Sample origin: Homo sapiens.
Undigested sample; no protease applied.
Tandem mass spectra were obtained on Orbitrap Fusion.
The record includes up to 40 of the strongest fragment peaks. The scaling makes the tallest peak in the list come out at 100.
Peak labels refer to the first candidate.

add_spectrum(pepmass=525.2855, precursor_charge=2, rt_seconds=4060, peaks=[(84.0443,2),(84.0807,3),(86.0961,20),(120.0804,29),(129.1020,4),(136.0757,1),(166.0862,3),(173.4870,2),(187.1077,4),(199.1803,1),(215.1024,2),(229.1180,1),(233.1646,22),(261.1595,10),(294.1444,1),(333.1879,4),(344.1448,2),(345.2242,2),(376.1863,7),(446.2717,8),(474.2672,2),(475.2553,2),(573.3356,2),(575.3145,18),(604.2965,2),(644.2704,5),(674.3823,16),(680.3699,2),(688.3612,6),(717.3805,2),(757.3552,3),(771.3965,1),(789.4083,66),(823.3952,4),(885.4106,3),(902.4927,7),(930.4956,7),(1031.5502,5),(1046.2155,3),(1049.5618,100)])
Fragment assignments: [(333.1879, "y_3 +GRT"), (446.2717, "y_4 +L"), (575.3145, "y_5 +E"), (674.3823, "y_6 +V"), (789.4083, "y_7 +D"), (902.4927, "y_8 +L"), (261.1595, "b_2 +FL"), (376.1863, "b_3 +D"), (475.2553, "b_4 +V"), (604.2965, "b_5 +E"), (717.3805, "b_6 +L"), (930.4956, "b_8 +GR"), (771.3965, "y_7-H2O"), (233.1646, "a_2"), (1049.5618, "p"), (187.1077, "DV-CO internal"), (215.1024, "DV internal"), (229.1180, "LD internal"), (344.1448, "DVE internal"), (84.0443, "Imm-E-H2O"), (86.0961, "Imm-L/I"), (120.0804, "Imm-F")]
Possible sequences:
#1 FLDVELGRT (0.99)
Modifications: none | Elemental formula: C47H76N12O15 | Calculated mass: 1048.5553 Da | Cleavages seen: 7 of 8 | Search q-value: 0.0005 | Protein match: Cystatin-C (CST3, P01034) | Protein positions: 89-97 | Protein's organism: Homo sapiens | Residues the ladder does not order: G7-R8